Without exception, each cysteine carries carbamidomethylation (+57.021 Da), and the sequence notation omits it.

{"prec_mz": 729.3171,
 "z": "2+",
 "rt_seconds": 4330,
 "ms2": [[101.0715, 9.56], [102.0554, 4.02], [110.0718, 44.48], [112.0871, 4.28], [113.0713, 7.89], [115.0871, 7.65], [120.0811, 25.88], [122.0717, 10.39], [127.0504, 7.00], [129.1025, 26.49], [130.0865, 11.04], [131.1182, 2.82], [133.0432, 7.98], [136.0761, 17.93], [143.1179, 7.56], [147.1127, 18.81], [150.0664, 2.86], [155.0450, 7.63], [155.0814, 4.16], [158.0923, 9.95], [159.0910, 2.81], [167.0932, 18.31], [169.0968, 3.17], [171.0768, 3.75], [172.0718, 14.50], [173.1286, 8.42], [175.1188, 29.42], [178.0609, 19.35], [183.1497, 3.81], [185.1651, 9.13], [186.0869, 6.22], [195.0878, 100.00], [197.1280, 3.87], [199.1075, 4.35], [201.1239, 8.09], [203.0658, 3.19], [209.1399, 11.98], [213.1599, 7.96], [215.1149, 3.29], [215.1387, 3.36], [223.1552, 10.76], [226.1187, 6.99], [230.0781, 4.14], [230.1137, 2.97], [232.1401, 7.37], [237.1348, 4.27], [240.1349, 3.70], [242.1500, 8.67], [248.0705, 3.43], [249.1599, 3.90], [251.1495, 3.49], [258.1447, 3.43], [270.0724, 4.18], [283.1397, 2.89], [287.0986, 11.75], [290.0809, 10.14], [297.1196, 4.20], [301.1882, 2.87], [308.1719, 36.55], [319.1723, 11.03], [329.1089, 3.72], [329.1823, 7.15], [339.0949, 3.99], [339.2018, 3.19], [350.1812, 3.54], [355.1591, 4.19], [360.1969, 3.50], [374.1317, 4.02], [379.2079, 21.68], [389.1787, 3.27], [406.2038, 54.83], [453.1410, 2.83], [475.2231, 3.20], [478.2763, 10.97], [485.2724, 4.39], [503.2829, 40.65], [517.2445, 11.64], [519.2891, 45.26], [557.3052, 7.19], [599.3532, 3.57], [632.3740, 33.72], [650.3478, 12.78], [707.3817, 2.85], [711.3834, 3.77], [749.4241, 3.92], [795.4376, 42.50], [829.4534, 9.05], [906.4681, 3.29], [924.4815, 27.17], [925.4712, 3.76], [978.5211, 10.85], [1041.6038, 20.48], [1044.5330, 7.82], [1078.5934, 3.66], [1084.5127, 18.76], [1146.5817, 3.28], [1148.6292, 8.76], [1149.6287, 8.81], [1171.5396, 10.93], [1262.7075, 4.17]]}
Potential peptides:
1. GNDSCEYLLSSGR (confidence 90%)
Modifications: only the fixed ones; Molecular formula: C58H92N18O24S; Cleavages seen: 11 of 12; Source protein: N-acetylneuraminate (7)9-O-acetyltransferase (CASD1, Q96PB1); Position in protein: 45-57; Observed mass: 1456.620 Da
Peak labels: Imm-E (102.0554), Imm-R-NH3 (112.0871), Imm-C(cam) (133.0432), Imm-Y (136.0761), b(2)-NH3 (155.0450), y(1)-NH3 (158.0923), b(2) (172.0718), y(1) (175.1188), y(2)-NH3 (215.1149), y(2) (232.1401), b(3)-NH3 (270.0724), b(3) (287.0986), y(3) (319.1723), b(4) (374.1317), y(4)-NH3 (389.1787), y(4) (406.2038), int(CEY) (453.1410), y(5) (519.2891), y(6) (632.3740), y(7) (795.4376), y(8)-H2O (906.4681), y(8) (924.4815), y(9) (1084.5127), y(10) (1171.5396)

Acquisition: Sample organism: Homo sapiens. Sample details: material: colon mucosa biopsy; clinical group: rheumatoid arthritis, gastrointestinal healthy; method: label-free LC-MS/MS, Q Exactive Plus, positive DDA. Proteolytic enzyme: trypsin. The fragmentation method was HCD.